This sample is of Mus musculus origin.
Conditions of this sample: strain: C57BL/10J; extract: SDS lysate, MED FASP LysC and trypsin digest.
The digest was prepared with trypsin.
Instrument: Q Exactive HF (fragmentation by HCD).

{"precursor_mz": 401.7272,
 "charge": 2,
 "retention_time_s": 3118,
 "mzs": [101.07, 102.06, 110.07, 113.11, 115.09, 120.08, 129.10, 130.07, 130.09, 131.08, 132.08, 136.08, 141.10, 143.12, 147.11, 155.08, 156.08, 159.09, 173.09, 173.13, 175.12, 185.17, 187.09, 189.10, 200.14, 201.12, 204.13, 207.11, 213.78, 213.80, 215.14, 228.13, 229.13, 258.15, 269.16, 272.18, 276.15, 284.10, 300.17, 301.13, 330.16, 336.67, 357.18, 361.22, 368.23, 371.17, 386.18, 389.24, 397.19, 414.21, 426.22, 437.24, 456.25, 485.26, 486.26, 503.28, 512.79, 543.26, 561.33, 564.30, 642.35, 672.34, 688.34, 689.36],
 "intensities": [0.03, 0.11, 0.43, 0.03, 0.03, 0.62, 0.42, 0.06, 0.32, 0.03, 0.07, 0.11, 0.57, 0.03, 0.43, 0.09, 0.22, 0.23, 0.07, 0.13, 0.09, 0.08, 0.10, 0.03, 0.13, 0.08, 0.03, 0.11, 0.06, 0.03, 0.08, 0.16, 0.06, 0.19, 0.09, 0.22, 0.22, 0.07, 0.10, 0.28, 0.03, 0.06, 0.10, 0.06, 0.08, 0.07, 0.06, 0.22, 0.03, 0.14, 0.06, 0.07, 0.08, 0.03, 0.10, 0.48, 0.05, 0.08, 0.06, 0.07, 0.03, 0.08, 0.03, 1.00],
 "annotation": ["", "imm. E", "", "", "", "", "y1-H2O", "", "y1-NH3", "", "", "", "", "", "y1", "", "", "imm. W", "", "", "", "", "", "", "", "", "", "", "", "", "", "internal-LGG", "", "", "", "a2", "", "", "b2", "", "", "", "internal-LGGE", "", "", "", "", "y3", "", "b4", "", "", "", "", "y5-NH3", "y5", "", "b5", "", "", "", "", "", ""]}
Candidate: WLGGELK (75%)